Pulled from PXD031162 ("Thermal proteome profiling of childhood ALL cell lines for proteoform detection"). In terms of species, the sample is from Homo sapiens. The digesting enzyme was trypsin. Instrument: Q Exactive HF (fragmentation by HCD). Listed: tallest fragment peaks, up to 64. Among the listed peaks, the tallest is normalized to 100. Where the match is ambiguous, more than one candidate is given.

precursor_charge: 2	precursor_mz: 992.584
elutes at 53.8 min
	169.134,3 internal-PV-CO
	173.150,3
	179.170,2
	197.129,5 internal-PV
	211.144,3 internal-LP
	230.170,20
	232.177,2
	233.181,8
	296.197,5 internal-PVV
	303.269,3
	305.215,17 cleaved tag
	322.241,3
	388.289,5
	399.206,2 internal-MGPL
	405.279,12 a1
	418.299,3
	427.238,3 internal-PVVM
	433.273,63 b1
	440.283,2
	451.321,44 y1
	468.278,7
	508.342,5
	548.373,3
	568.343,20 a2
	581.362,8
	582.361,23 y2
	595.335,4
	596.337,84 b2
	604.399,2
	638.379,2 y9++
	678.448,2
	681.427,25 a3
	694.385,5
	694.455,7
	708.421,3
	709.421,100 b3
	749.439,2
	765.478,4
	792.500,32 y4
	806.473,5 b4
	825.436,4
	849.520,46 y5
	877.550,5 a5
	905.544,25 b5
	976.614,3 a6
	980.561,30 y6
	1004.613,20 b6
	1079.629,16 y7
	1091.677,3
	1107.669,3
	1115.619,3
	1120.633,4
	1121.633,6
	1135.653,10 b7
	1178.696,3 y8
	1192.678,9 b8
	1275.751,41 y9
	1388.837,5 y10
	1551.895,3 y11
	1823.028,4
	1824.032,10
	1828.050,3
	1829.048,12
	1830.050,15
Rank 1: [+304.2071]-QYLPVVMGPLMK[+304.2071]
Estimated probability: 0.99
Formula: C80[13C]14H156N16[15N]4O21S2
Calculated monoisotopic mass: 1983.1546 Da
Intensity explained: 80%
Bond coverage: 10 of 11
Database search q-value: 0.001
Source protein: Importin-5 (IPO5, O00410)
Protein positions: 621-632
Protein's organism: Homo sapiens
Measured neutral mass: 1983.153 Da
Cleavage: one end was not made by the enzyme
Order not fixed by the main ion series: P9-L10